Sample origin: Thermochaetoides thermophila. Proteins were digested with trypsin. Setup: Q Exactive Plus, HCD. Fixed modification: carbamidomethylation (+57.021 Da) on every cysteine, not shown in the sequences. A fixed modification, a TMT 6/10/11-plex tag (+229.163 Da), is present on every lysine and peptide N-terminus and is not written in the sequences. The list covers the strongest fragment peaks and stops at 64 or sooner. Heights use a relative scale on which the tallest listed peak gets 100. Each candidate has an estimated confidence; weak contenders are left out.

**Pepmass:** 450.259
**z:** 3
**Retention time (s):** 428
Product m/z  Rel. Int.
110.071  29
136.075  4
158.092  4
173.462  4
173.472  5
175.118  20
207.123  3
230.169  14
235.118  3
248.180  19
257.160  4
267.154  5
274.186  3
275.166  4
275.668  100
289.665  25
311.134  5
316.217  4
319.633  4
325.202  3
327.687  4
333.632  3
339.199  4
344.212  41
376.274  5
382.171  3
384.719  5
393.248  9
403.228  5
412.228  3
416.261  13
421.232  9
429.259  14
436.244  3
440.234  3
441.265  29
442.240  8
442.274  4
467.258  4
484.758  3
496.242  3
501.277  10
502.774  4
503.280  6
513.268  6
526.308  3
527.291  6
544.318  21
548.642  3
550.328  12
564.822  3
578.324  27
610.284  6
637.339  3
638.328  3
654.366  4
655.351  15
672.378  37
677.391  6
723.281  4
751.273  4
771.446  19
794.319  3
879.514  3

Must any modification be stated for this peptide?
No, none to report.

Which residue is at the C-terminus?
R, that is, arginine.

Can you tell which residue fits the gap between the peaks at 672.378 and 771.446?
A difference of 99.068 is observed; it matches valine (V), residue mass 99.068.

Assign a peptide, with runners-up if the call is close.
NPHVQQAAVR [very high]

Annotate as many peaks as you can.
[(175.118, "y1"), (274.186, "y2"), (416.261, "y4"), (544.318, "y5"), (672.378, "y6"), (771.446, "y7"), (503.280, "y9^2+"), (344.212, "b1"), (441.265, "b2"), (578.324, "b3"), (289.665, "b3^2+"), (677.391, "b4"), (339.199, "b4^2+"), (403.228, "b5^2+"), (467.258, "b6^2+"), (502.774, "b7^2+"), (158.092, "y1-NH3"), (257.160, "y2-NH3"), (527.291, "y5-NH3"), (655.351, "y6-NH3"), (316.217, "a1"), (550.328, "a3"), (207.123, "internal-PH-CO"), (235.118, "internal-PH"), (110.071, "immonium H"), (230.169, "intact tag")]